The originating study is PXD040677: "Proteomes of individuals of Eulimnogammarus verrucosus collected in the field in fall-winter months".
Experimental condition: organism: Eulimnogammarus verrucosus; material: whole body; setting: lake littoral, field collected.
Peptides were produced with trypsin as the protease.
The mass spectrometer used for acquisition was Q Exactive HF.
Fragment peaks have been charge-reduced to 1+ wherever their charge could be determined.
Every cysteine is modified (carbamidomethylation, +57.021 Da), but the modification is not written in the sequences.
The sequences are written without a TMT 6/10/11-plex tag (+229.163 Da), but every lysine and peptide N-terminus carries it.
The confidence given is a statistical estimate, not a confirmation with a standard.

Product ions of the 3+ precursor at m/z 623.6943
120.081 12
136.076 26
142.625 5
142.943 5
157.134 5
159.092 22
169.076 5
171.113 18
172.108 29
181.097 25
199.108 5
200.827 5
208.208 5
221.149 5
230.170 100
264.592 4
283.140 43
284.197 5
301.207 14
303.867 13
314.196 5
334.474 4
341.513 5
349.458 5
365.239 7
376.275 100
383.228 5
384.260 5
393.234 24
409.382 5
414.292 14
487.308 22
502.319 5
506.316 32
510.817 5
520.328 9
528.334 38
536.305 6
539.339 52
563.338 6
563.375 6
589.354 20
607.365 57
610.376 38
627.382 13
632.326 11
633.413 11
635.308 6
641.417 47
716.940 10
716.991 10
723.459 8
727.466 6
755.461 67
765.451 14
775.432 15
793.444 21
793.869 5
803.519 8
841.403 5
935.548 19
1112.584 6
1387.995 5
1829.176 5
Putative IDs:
1. YITWPGQALAYK	99%
Modified residues: only the fixed ones
Calculated monoisotopic mass: 1868.0602 Da
Precursor error: +0.5 ppm
Share of listed intensity explained: 52%
Bonds covered: 8 of 11
Stretches of unproven order: P5-A8
Peak identities:
  376.275 y1
  230.170 tag ion
  607.365 b3
  539.339 y2
  283.140 int. PGQ
  610.376 y3
  506.316 b2
  136.076 imm. Y
  393.234 b1
  159.092 imm. W
  793.444 b4
  589.354 b3-H2O
  775.432 b4-H2O
  765.451 a4
  723.459 y4
  365.239 a1